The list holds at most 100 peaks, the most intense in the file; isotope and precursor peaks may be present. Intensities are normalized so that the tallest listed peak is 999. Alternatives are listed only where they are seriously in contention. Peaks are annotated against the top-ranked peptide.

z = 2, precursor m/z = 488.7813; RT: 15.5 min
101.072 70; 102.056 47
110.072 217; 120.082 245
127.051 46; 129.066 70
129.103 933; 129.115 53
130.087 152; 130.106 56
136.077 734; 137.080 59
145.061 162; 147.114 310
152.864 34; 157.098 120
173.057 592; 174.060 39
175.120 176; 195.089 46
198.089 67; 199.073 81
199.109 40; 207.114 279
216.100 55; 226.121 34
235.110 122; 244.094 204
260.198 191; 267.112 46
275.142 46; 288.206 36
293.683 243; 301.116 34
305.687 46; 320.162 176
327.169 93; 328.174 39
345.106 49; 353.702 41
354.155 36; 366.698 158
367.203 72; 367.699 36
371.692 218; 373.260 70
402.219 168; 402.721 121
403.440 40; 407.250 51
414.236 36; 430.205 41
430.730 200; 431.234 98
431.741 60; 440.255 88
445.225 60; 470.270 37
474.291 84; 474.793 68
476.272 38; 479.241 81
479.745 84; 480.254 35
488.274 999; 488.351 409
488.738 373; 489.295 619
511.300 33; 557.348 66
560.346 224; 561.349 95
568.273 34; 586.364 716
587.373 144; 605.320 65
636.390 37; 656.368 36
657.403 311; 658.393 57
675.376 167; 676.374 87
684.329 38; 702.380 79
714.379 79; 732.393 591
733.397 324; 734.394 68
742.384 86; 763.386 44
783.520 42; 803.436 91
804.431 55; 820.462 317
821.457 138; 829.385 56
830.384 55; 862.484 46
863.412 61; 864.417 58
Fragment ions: 147.11 y1 +K; 260.20 y2 +I; 586.36 y6; 293.68 y6++; 657.40 y7 +A; 820.46 y8 +Y; 157.10 b2 +GV; 320.16 b3 +Y; 130.09 y1-NH3; 803.44 y8-NH3; 402.22 y8-NH3++; 129.10 a2; 101.07 int GA-CO; 129.07 int GA; 199.11 int PT; 207.11 int YA-CO; 235.11 int YA; 327.17 int APTG; 431.23 int VYAP; 440.26 int PTGAI; 136.08 immonium Y; 130.11 a2 isotope; 137.08 immonium Y isotope; 328.17 int APTG isotope; 402.72 y8-NH3++ isotope
Ranked matches:
1) GVYAPTGAIK, 95%
PTMs: none
Chemical formula: C45H73N11O13
Calculated mass: 975.5389 Da
Precursor error: +9.3 ppm
Bonds covered: 5 of 9
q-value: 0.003
Protein: Uncharacterized protein (C3Y92_02860, A0A4P6HHJ1)
Position in protein: 96-105
Observed mass: 975.548 Da

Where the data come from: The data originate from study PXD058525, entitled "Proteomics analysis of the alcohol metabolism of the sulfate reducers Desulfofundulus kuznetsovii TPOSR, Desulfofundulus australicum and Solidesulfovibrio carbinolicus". The sample: material: cells; genotype: wild type; treatment: electron donor: ethanol; dose: 20 mM; medium: sulfate basal medium with cobalt and vitamin B12; time: mid-exponential phase. Enzyme: trypsin. For these measurements the instrument was Orbitrap Exploris 480 and fragmentation was done by HCD.